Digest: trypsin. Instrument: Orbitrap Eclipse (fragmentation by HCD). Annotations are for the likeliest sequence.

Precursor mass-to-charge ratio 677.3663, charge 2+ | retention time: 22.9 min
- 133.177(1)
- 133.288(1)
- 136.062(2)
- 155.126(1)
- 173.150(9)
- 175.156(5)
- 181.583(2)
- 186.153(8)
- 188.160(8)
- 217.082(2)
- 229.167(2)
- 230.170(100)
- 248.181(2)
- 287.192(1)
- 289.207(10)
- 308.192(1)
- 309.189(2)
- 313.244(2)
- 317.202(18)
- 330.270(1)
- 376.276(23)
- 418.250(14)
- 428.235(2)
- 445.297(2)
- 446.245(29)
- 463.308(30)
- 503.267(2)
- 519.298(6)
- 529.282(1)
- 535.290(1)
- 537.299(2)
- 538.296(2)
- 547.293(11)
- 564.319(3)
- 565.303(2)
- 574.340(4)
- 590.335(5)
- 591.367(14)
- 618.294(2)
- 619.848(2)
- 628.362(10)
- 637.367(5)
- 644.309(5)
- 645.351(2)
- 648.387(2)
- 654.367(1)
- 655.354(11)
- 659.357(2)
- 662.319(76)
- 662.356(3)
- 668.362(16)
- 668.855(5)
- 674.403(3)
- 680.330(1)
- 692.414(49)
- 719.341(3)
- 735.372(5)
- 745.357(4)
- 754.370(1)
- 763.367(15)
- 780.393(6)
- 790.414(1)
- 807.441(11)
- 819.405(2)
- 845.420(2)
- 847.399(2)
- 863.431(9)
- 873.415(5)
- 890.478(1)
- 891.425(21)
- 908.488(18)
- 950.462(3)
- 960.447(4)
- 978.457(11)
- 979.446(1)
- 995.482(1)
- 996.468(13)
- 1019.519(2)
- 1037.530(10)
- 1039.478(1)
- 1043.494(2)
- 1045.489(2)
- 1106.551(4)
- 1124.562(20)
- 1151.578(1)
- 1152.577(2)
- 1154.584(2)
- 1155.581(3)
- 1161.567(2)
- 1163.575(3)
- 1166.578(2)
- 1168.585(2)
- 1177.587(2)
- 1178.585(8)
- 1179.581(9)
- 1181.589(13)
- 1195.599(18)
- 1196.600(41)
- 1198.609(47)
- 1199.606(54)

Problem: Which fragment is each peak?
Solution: y1 +K[+229.1629] 376.28; y2 +S 463.31; y3 +Q 591.37; y4 +T 692.41; y5 +D 807.44; y6 +T 908.49; y7 +E 1037.53; b1 +[+229.1629]-S 317.20; b2 +E 446.25; b3 +T 547.29; b4 +D 662.32; b5 +T 763.37; b6 +Q 891.43; b7 +S 978.46; y2-H2O 445.30; y3-NH3 574.34; y4-H2O 674.40; y5-NH3 790.41; y6-H2O 890.48; y7-H2O 1019.52; b2-H2O 428.24; b3-H2O 529.28; b4-H2O 644.31; b5-H2O 745.36; b6-H2O 873.42; b7-H2O 960.45; a1 289.21; a2 418.25; a3 519.30; a5 735.37; a6 863.43; a7 950.46; p-H2O++ 668.36; p-NH3++ 668.86; internal TD 217.08; tag ion 230.17

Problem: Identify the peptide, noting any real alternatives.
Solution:
#1 [+229.1629]-SETDTQSK[+229.1629], probability 99%

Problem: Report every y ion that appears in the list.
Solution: y1, y2, y3, y4, y5, y6 and y7.

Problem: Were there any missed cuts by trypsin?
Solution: No site was missed.